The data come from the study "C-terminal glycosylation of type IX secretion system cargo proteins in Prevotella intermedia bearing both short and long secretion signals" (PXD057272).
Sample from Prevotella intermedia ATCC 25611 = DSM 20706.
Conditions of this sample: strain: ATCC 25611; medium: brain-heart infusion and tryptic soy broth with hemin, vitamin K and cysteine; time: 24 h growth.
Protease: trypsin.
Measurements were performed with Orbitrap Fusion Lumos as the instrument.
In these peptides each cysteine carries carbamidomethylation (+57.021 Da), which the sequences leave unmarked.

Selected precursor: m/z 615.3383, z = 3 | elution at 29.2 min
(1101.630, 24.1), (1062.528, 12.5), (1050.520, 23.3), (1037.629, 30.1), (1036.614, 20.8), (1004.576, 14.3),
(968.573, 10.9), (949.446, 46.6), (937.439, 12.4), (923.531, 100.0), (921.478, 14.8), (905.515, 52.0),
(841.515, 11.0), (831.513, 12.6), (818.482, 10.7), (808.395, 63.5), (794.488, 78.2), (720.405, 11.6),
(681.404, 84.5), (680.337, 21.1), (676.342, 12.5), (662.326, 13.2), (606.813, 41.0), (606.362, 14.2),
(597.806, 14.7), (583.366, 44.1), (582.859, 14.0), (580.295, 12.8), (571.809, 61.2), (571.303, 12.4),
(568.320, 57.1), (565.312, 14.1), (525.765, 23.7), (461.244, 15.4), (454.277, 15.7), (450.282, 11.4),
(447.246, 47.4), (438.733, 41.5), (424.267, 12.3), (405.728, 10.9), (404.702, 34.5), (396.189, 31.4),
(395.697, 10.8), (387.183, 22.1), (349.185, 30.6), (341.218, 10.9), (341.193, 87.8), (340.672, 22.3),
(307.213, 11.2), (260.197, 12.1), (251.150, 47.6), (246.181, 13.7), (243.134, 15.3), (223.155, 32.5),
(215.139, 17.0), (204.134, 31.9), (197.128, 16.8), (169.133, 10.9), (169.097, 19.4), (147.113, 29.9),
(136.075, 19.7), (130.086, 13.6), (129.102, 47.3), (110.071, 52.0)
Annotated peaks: 147.113 y1; 204.134 y2; 341.193 y3; 454.277 y4; 568.320 y5; 681.404 y6; 794.488 y7; 923.531 y8; 1036.614 y9; 251.150 b2; 450.282 b4; 565.312 b5; 680.337 b6; 340.672 b6^2; 808.395 b7; 404.702 b7^2; 921.478 b8; 461.244 b8^2; 1050.520 b9; 525.765 b9^2; 129.102 y1-18; 130.086 y1-17; 905.515 y8-18; 662.326 b6-18; 395.697 b7-18^2; 396.189 b7-17^2; 223.155 a2; 215.139 internal IE-28; 243.134 internal IE; 341.218 internal IIN; 110.071 imm H
Leading candidate: HLKADDQIEIINIHGK
Probability correct: 99%
Mods: none
Elemental formula: C81H134N24O25
Calculated mass: 1842.9952 Da
Precursor error: -1.2 ppm
Matched intensity: 61%
Measured neutral mass: 1842.993 Da
Order not fixed by the main ion series: H1-L2, K3-A4